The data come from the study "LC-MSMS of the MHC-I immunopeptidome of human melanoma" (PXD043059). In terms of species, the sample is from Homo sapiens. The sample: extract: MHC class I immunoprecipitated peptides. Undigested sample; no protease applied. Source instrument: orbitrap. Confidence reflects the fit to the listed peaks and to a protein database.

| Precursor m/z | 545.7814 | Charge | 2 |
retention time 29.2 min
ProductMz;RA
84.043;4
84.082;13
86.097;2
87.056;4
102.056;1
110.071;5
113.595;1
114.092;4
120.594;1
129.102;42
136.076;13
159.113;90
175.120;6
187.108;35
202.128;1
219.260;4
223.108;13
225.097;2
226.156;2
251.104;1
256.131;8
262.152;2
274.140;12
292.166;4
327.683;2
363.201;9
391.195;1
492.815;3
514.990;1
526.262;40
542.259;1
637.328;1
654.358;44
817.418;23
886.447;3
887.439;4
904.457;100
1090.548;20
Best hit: SVSYKYTSR
Est. probability: 99%
Modifications: none
Theoretical neutral mass: 1089.5455 Da
Explained intensity: 85%
Cleavages seen: 7 of 8
Source protein: Lamin-B1 (LMNB1, P20700)
Taxon: Homo sapiens
Neutral mass: 1089.548 Da
Interpreted peaks:
84.082 → immonium K-NH3
136.076 → immonium Y
159.113 → a2+
175.120 → y1+
187.108 → b2+
223.108 → internal-SY-CO
251.104 → internal-SY
256.131 → b3-H2O+
262.152 → y2+
274.140 → b3+
292.166 → internal-YK
327.683 → y5++
363.201 → y3+
526.262 → y4+
542.259 → internal-SYKY
637.328 → y5-NH3+
654.358 → y5+
817.418 → y6+
886.447 → y7-H2O+
887.439 → y7-NH3+
904.457 → y7+
1090.548 → parent+